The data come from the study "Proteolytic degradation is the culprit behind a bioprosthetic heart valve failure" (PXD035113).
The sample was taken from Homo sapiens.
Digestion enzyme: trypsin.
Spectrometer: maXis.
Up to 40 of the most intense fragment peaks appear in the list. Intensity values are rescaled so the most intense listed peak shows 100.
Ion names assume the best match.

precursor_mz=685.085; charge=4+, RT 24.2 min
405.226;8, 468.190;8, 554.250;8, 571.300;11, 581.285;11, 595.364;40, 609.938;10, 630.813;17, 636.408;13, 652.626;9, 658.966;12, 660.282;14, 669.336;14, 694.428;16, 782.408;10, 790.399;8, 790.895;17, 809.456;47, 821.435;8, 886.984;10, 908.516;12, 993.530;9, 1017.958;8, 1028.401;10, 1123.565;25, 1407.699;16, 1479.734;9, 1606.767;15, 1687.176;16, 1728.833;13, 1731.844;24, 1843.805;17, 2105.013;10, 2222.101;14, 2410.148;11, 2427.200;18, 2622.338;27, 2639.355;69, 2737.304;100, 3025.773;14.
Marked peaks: 636.408 -> y5 | 1123.565 -> y9 | 630.813 -> y10²⁺ | 1407.699 -> y11 | 790.399 -> y13²⁺ | 595.364 -> b5 | 694.428 -> b6 | 809.456 -> b7 | 405.226 -> b7²⁺ | 908.516 -> b8
First choice: LVRPEVDVM(+15.99)CTAFHDNEETFLKK
Match confidence: 90%
Mods: oxidation on M9 | Chemical formula: C120H189N31O38S2 | Theoretical neutral mass: 2736.3251 Da | Bond coverage: 9 of 22 | From protein: Albumin (ALB, P02768) | Protein positions: 139-161 | Species: Homo sapiens | Precursor neutral mass: 2736.311 Da | Residues the ladder does not order: L1-E5, M9-C10, T11-A12, D15-E18, T19-K23